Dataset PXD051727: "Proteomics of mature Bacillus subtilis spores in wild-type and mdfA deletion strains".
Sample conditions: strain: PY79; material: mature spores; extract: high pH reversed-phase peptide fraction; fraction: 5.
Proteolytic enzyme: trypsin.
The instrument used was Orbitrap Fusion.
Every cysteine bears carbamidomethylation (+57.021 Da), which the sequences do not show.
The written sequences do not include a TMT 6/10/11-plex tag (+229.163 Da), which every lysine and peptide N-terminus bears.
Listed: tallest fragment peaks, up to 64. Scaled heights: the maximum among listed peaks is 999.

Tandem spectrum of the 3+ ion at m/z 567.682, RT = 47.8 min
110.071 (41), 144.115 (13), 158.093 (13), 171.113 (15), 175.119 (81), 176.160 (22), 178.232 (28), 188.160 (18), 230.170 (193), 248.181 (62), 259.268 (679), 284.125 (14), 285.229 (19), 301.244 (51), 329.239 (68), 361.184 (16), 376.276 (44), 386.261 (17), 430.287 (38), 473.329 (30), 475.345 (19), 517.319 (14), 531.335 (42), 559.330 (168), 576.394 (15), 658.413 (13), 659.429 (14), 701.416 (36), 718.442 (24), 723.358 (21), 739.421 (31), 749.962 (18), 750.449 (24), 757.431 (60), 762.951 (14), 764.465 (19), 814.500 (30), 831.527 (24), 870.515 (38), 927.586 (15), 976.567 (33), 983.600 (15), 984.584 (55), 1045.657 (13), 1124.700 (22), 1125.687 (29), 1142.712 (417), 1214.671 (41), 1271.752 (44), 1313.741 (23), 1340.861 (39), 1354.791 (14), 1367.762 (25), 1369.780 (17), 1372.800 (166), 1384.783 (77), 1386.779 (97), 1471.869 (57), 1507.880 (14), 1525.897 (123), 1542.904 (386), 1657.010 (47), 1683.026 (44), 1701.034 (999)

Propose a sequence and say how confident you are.
VTEPTLLKGER
Confidence: 0.99
Next best: none close

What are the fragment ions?
| m/z | ion |
|---|---|
| 158.093 | y1-17 |
| 175.119 | y1 |
| 230.170 | tag ion |
| 301.244 | a1 |
| 329.239 | b1 |
| 361.184 | y3 |
| 430.287 | b2 |
| 531.335 | a3 |
| 559.330 | b3 |
| 701.416 | y4-17 |
| 718.442 | y4 |
| 739.421 | b5-18 |
| 757.431 | b5 |
| 814.500 | y5-17 |
| 831.527 | y5 |
| 870.515 | b6 |
| 927.586 | y6-17 |
| 983.600 | b7 |
| 1045.657 | y7 |
| 1124.700 | y8-18 |
| 1125.687 | y8-17 |
| 1142.712 | y8 |
| 1271.752 | y9 |
| 1340.861 | b8 |
| 1354.791 | y10-18 |
| 1372.800 | y10 |
| 1701.034 | p |

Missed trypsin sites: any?
Missed cleavage count: 1; located after K8.